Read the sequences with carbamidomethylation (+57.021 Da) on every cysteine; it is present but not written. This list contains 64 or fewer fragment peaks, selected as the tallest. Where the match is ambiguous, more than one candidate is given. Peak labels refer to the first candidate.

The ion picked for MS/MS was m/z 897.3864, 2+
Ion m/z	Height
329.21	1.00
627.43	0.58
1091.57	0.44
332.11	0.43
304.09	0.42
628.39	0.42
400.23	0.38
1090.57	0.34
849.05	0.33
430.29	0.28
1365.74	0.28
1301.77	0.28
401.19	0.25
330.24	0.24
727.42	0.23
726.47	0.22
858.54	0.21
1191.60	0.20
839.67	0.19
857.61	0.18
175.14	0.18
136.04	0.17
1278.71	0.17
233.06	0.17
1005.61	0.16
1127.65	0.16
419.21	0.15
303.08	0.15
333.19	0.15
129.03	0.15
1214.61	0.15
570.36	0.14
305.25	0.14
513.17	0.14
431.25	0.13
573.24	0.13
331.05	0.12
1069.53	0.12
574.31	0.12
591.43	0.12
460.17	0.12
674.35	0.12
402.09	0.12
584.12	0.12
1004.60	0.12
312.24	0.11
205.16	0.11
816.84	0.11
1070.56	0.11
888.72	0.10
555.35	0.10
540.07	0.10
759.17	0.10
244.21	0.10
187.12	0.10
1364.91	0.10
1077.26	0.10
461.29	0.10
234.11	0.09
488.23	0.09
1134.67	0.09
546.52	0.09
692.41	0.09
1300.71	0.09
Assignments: imm Y at 136.04, y1 at 175.14, b2-H3PO4 at 233.06, a2 at 303.08, y3-NH3 at 312.24, y3 at 329.21, b3-H3PO4 at 332.11, y4 at 400.23, b4-H3PO4 at 419.21, b3 at 430.29, y6 at 570.36, y7 at 627.43, b7-H3PO4 at 692.41, y8 at 726.47, y9 at 857.61, parent-H2O^2 at 888.72, y10 at 1004.60, b10-H3PO4 at 1069.53
Peptide: S(+79.97)YVSSGEM(+15.99)MVGGLAPGR (90%) / S(+79.97)YVSSGEMM(+15.99)VGGLAPGR (10%)
These differ only in where the modification sits.
Modified residues: phosphorylation on S1 and oxidation on M8; Monoisotopic mass: 1792.7525 Da; Intensity explained: 37%; Backbone bonds with an ion: 9 of 16; Species: Homo sapiens

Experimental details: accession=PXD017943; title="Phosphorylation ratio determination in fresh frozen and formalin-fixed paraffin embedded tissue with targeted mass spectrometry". Origin (species): Homo sapiens. Sample conditions: material: formalin-fixed paraffin-embedded brain tissue; clinical group: glioblastoma multiforme. The instrument was Orbitrap Fusion Lumos. The fragment scans are low resolution (about ±0.5 m/z).